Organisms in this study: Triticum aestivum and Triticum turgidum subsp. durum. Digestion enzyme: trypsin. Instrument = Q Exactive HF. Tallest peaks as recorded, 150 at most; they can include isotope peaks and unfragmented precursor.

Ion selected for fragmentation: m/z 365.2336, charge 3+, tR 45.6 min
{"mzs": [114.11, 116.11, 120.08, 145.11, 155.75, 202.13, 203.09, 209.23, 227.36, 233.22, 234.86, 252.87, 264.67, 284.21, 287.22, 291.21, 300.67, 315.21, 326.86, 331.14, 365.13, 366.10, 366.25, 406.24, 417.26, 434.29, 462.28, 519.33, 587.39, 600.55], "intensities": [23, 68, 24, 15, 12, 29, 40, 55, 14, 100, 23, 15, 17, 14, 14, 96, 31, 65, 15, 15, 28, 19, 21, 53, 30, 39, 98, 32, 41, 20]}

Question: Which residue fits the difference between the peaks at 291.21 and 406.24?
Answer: A residue mass of 115.03, that of aspartate (D), matches the observed gap of 115.03.

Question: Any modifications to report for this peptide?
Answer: Yes, the peptide is modified: an iTRAQ 4-plex tag on the N-terminus and an iTRAQ 4-plex tag on K7.

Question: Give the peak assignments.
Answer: 291.21: y1, 406.24: y2, 519.33: y3, 202.13: b1, 315.21: b2, 462.28: b3, 287.22: a2, 434.29: a3, 120.08: immonium F, 145.11: whole tag, 114.11: reporter ion, 116.11: reporter ion

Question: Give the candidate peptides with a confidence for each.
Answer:
1. [+144.1021]-GLFLLDK[+144.1021] (95%)

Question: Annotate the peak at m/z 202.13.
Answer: Peak m/z 202.13 -> b1: the first residue (G), charge 1+.

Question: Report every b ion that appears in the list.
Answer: b1, b2 and b3.